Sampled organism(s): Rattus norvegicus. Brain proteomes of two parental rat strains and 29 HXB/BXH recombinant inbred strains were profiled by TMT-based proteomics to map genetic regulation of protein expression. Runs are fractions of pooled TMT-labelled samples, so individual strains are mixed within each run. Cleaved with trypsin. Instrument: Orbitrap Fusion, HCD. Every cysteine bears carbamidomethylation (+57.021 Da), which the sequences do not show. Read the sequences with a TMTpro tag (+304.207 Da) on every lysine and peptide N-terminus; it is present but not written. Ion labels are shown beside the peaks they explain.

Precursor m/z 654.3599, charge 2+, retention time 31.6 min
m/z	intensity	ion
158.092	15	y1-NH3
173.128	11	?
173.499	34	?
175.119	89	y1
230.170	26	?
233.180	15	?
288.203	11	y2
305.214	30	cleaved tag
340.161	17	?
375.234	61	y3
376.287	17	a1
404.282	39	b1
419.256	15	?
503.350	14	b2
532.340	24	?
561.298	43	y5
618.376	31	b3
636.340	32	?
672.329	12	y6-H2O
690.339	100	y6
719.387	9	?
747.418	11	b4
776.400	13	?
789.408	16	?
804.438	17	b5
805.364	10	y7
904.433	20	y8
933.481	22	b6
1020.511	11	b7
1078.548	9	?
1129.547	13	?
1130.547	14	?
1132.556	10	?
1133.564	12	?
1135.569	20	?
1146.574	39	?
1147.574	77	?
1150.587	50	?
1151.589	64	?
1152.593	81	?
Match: VVDEGESLR
How sure: very high
Modifications: only the fixed ones
Calculated mass: 1306.7053 Da
Matched intensity: 48%
Bonds covered: 8 of 8
Order not fixed by the main ion series: none